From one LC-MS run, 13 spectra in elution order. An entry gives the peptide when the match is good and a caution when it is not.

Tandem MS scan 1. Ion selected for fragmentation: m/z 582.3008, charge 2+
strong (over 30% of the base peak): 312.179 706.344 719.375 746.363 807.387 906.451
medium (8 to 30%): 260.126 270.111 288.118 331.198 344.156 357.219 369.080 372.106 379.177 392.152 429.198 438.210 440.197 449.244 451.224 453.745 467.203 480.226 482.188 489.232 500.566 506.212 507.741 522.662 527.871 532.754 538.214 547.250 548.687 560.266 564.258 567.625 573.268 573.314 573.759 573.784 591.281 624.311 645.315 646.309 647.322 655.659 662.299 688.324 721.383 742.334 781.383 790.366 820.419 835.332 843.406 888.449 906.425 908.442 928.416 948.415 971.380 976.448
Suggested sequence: SGIVTEQTNSK
Probability correct: 80%
Runners-up: something unlisted, 20%
Peak identities:
  807.387 y7
  906.451 y8
  706.344 y6
  790.366 y7-NH3
  449.244 y4
  560.266 y5-NH3
  688.324 y6-H2O
  888.449 y8-H2O
  573.784 prec-NH3 2+
  357.219 b4

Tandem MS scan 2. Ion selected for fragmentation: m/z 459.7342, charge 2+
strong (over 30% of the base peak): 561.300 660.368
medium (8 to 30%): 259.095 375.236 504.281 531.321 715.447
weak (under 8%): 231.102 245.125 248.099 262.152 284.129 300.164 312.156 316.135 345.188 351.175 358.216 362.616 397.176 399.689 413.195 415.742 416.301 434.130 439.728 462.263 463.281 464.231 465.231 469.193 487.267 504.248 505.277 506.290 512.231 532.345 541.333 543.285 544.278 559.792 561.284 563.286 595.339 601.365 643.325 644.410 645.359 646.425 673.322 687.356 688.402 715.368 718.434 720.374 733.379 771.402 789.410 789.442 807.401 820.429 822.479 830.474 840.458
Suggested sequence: EEVGELSR
Probability correct: 99%
Modified residues: none
Mass error: +9.2 ppm
Explained intensity: 58%
From protein: 2',3'-cyclic-nucleotide 3'-phosphodiesterase (CNP, P09543)
Position in protein: 362-369
Termini: one end was not made by the enzyme
Residues the ladder does not order: S7-R8
Peak identities:
  561.300 y5
  660.368 y6
  375.236 y3
  504.281 y4
  259.095 b2
  789.410 y7
  544.278 y5-NH3
  771.402 y7-H2O
  397.176 b4-H2O
  262.152 y2
  543.285 y5-H2O
  245.125 y2-NH3

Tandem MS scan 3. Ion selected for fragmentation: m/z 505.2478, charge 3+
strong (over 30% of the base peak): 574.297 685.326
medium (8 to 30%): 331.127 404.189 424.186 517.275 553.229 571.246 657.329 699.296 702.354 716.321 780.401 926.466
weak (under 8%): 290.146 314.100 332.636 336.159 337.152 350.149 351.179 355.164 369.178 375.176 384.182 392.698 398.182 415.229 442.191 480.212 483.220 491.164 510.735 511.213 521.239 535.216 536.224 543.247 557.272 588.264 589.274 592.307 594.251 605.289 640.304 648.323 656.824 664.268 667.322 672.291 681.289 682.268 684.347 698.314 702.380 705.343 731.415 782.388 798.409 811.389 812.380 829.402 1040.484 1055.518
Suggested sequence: SNEKEQ[-17.0265]LQGLNDR
Probability correct: 35%
Runners-up: SNEKEQLQ[-17.0265]GLNDR, 35%; something unlisted, 30%
Peak identities, assuming the first:
  685.326 y6-NH3
  574.297 y5
  702.354 y6
  404.189 y3
  699.296 b6
  926.466 y8
  517.275 y4
  331.127 b3
  571.246 b5-NH3
  657.329 y11 2+ M+1
  656.824 y11 2+
  592.307 y10 2+
  588.264 b5
  681.289 b6-H2O
  798.409 y7-NH3
  682.268 b6-NH3
  350.149 b6 2+
  398.182 b7-NH3 2+
  557.272 y5-NH3
  812.380 b7
  684.347 y6-H2O
  1055.518 y9
  290.146 y2
  314.100 b3-NH3
  442.191 b4-NH3
  369.178 KEQ[-17.0265] internal
  705.343 y12-NH3 2+
  648.323 y11-NH3 2+

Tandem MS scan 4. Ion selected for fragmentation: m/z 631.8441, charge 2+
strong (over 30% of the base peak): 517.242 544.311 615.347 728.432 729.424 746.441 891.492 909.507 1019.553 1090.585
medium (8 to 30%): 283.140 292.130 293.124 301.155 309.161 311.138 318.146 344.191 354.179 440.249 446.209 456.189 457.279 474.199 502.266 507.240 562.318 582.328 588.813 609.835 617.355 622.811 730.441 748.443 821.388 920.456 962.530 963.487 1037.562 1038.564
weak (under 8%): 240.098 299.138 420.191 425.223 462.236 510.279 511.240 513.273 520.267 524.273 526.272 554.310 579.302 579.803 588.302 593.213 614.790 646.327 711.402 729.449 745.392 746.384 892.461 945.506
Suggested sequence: unidentified

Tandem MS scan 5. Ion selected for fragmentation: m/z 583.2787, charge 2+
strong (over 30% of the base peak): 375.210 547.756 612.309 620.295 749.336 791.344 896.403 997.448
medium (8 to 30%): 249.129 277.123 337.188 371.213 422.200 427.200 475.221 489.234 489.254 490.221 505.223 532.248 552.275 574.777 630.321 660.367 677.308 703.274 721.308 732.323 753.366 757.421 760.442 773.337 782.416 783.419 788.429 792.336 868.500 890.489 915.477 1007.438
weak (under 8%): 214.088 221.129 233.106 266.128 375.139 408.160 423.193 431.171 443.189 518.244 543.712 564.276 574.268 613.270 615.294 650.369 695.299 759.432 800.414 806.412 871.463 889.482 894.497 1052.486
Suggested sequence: APTFEMNPMK
Probability correct: 99%
Modified residues: none
Mass error: +10.4 ppm
Explained intensity: 50%
From protein: Contactin-1 (CNTN1, Q12860)
Position in protein: 412-421
Termini: one end was not made by the enzyme
Residues the ladder does not order: P8-K10
Peak identities:
  997.448 y8
  749.336 y6
  896.403 y7
  375.210 y3
  547.756 y9 2+
  620.295 y5
  791.344 b7
  489.254 y4
  475.221 PTFE internal
  677.308 b6
  732.323 y6-NH3
  490.221 y8-H2O 2+
  773.337 b7-H2O
  574.268 prec-H2O 2+
  408.160 FEM internal

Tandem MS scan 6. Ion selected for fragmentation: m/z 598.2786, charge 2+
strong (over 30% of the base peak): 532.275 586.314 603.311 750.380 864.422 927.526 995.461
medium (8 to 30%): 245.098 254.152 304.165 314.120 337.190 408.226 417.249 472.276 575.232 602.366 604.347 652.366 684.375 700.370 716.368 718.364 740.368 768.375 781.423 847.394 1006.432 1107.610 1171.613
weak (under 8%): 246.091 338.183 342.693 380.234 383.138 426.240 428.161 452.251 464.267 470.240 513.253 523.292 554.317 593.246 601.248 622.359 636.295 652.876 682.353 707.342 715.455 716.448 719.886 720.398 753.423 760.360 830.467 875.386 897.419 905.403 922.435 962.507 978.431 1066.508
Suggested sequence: EAMNFADIER
Probability correct: 99%
Modified residues: none
Mass error: +7.3 ppm
Explained intensity: 47%
From protein: Dihydrolipoyllysine-residue succinyltransferase component of 2-oxoglutarate dehydrogenase complex, mitochondrial (DLST, P36957)
Position in protein: 336-345
Termini: one end was not made by the enzyme
Residues the ladder does not order: E9-R10
Peak identities:
  603.311 y5
  864.422 y7
  750.380 y6
  532.275 y4
  995.461 y8
  417.249 y3
  847.394 y7-NH3
  575.232 b5-H2O
  304.165 y2
  314.120 b3-H2O
  428.161 b4-H2O
  1066.508 y9
  246.091 MN internal
  593.246 b5
  978.431 y8-NH3

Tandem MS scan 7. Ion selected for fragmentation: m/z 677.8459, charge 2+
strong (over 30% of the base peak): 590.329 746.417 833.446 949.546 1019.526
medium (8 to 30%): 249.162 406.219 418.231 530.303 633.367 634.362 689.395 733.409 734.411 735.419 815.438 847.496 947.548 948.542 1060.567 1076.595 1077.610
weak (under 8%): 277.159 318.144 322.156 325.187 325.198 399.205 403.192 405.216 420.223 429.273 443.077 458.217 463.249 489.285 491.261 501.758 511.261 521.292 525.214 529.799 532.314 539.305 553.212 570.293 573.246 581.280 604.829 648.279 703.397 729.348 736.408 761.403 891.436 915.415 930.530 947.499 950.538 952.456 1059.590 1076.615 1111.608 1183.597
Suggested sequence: ATYWSGVGLTGSR
Probability correct: 99%
Modified residues: none
Mass error: +7.0 ppm
Explained intensity: 39%
From protein: Uridine diphosphate glucose pyrophosphatase NUDT14 (NUDT14, O95848)
Position in protein: 140-152
Termini: one end was not made by the enzyme
Residues the ladder does not order: A1-Y3, G8-L9, T10-R13
Peak identities:
  833.446 y9
  746.417 y8
  590.329 y6
  1019.526 y10
  689.395 y7
  815.438 y9-H2O
  318.144 b3-H2O
  648.279 b6-H2O
  501.758 y10-NH3 2+
  420.223 y4
  403.192 y4-NH3

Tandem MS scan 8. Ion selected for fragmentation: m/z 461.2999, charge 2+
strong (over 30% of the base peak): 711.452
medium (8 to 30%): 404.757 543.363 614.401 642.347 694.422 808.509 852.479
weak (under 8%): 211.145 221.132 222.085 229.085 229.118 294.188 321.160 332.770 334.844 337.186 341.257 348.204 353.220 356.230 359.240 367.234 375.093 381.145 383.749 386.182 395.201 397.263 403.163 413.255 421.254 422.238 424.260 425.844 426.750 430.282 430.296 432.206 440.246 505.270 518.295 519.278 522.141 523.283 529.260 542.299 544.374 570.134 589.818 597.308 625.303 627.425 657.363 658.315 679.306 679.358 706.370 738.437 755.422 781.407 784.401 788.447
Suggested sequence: LPPALAALR
Probability correct: 99%
Modified residues: none
Mass error: +4.9 ppm
Explained intensity: 63%
From protein: Geranylgeranyl transferase type-2 subunit alpha (RABGGTA, Q92696)
Position in protein: 478-486
Termini: one end was not made by the enzyme
Residues the ladder does not order: A7-R9
Peak identities:
  711.452 y7
  404.757 y8 2+
  614.401 y6
  543.363 y5
  808.509 y8
  694.422 y7-NH3
  356.230 y7 2+
  430.282 y4
  359.240 y3
  424.260 PALAA internal
  353.220 PALA internal
  413.255 y4-NH3
  211.145 b2

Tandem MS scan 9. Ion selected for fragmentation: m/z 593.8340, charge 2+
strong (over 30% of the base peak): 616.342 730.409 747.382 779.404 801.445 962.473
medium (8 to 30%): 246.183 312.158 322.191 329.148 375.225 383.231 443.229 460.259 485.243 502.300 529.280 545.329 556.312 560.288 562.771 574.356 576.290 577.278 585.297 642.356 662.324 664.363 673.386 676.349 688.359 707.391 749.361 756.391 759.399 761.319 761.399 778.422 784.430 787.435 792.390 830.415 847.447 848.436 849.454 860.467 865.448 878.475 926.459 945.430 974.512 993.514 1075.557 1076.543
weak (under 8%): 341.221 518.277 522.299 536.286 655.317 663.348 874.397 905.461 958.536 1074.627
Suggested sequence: LVNLAC[+71.0371]VEVR
Probability correct: 90%
Modified residues: propionamide on C6
Mass error: -0.4 ppm
Explained intensity: 10%
From protein: Neurochondrin (NCDN, Q9UBB6)
Position in protein: 310-319
Termini: one end was not made by the enzyme
Residues the ladder does not order: L1-V2, E8-R10
Peak identities:
  747.382 y6
  974.512 y8
  676.349 y5
  860.467 y7
  784.430 b7
  502.300 y4

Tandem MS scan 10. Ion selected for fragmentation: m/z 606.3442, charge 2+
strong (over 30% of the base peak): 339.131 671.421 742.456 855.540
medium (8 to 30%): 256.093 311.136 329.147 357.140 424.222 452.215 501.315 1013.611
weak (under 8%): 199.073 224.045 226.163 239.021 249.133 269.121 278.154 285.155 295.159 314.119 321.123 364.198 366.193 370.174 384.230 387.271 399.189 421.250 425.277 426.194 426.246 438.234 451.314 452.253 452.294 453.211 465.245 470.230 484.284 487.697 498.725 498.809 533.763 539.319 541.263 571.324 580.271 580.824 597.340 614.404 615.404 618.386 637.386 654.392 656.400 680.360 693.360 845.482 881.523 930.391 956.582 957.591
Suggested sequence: DAGTIT[-18.0106]GLNVLR
Probability correct: 20%
Runners-up: DAGT[-18.0106]ITGLNVLR, 10%; D[-18.0106]AGTITGLNVLR, 10%; something unlisted, 60%
Peak identities, assuming the first:
  671.421 y6
  501.315 y4
  387.271 y3
  484.284 y4-NH3
  614.404 y5
  285.155 GLN internal
  597.340 prec-H2O 2+
  654.392 y6-NH3
  580.271 b7-H2O
  693.360 b8-H2O
  541.263 b6

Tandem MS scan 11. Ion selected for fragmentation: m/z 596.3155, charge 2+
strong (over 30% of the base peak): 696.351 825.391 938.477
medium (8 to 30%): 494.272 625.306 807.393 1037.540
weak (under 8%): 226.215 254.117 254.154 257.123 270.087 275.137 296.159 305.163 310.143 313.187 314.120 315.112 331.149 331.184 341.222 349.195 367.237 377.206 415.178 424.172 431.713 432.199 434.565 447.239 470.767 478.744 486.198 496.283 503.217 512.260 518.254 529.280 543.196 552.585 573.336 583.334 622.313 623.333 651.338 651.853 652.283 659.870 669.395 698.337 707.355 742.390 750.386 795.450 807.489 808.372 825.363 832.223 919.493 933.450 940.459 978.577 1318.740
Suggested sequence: AT[-18.0106]VLEDSYRR
Probability correct: 85%
Runners-up: something unlisted, 15%
Modified residues: dehydration on T2
Mass error: +10.1 ppm
Explained intensity: 55%
From protein: E3 ubiquitin-protein ligase NEDD4 (NEDD4, P46934)
Position in protein: 969-978
Residues the ladder does not order: A1-T2, D6-S7, Y8-R10
Peak identities:
  696.351 y5
  825.391 y6
  938.477 y7
  1037.540 y8
  807.393 y6-H2O
  254.154 b3
  496.283 b5
  808.372 y6-NH3
  367.237 b4
  698.337 b7

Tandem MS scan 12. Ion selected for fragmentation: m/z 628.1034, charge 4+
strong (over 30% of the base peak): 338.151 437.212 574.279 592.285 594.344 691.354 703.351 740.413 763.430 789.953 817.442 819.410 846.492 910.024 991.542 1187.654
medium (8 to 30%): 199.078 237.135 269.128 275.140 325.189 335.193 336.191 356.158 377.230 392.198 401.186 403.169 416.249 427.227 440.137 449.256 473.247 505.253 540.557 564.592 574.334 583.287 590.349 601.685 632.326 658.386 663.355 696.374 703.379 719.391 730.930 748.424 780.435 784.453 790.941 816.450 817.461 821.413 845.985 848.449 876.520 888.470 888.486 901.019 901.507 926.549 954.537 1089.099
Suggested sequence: HVPGGGSVQIVYKPVDLSK[+114.0429]VTSK
Probability correct: 85%
Runners-up: something unlisted, 15%
Modified residues: a diglycine remnant of ubiquitin on K19
Mass error: +5.8 ppm
Explained intensity: 49%
From protein: Microtubule-associated protein tau (MAPT, P10636)
Position in protein: 616-638
Residues the ladder does not order: H1-V2, P3-G6, I10-Y12, P14-V15, S18-V20, T21-K23
Peak identities:
  592.285 b7
  819.410 b9
  574.279 b7-H2O
  1187.654 y10
  691.354 b8
  763.430 y6
  991.542 y8
  817.442 b16 2+
  594.344 y10 2+
  910.024 y15 2+
  505.253 b6
  658.386 y11 2+
  356.158 PGGGS internal
  237.135 b2
  901.019 y15-H2O 2+
  845.985 y14 2+
  335.193 y3
  663.355 a8
  416.249 y4-H2O
  876.520 y7
  901.507 y15-NH3 2+
  780.435 y13-H2O 2+

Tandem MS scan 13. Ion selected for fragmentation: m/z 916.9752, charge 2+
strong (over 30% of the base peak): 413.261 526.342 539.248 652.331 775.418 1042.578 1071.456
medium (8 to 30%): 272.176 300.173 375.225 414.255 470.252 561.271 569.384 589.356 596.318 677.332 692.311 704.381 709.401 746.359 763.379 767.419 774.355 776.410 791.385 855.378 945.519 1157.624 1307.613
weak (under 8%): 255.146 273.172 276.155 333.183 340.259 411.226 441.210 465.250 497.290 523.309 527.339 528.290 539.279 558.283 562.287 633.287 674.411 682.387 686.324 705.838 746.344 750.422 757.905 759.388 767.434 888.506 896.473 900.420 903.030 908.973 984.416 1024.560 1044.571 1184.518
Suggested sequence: WLLLC[+47.9847]NPGLADTIVEK
Probability correct: 90%
Modified residues: trioxidation on C5
Mass error: -1.7 ppm
Explained intensity: 47%
From protein: Glycogen phosphorylase, brain form (PYGB, P11216)
Position in protein: 492-507
Residues the ladder does not order: W1-L2, T12-I13, E15-K16
Peak identities:
  1042.578 y10
  526.342 b4
  775.418 y7
  413.261 b3
  791.385 b6
  589.356 y5
  763.379 a6
  375.225 y3
  704.381 y6
  1307.613 y12
  300.173 b2
  677.332 b5
  774.355 b6-NH3
  272.176 a2
  945.519 y9
  340.259 LLL internal
  1024.560 y10-H2O
  888.506 y8
  276.155 y2

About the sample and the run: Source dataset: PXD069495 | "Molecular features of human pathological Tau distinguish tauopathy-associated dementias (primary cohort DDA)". The sample material stems from Homo sapiens. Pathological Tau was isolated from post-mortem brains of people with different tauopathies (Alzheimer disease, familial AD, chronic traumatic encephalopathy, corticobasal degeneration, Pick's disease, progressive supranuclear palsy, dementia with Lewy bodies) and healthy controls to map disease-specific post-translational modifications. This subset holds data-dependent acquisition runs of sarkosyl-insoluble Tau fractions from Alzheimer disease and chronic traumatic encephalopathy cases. The sample: material: cerebral cortex; clinical group: Alzheimer disease; extract: sarkosyl-insoluble fraction. For digestion, trypsin was used. Instrument used: timsTOF Pro.